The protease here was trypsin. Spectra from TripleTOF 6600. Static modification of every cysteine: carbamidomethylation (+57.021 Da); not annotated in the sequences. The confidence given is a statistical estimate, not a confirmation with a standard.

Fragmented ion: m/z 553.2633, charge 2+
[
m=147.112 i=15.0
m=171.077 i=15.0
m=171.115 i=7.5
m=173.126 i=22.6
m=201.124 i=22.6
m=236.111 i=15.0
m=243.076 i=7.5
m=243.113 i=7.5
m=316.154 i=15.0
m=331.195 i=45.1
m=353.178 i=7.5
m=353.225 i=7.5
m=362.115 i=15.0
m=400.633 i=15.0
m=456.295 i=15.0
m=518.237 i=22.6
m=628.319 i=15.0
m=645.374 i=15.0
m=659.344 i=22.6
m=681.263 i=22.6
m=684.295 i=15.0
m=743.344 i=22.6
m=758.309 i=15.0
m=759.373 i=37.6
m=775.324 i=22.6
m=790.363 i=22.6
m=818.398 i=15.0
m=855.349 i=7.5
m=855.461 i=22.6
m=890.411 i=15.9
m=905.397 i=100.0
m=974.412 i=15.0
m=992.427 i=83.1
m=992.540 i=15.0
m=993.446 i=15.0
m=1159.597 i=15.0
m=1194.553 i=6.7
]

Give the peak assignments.
y1 147.11, a2 173.13, b2 201.12, b3 316.15, y3 331.20, b7-NH3 758.31, b7 775.32, y7 790.36, b8-NH3 855.35, y8 905.40, y9-H2O 974.41, y9 992.43

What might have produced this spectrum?
ISDMNVDPSK
Certainty: secure, 99%

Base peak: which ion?
The peak at m/z 905.397 comes from y8, that is, the last 8 residues (DMNVDPSK), charge 1+.

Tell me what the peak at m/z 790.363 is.
The signal at m/z 790.363 is annotated y7: the last 7 residues (MNVDPSK), charge 1+.

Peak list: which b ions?
b2, b3 and b7.

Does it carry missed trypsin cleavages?
It has none.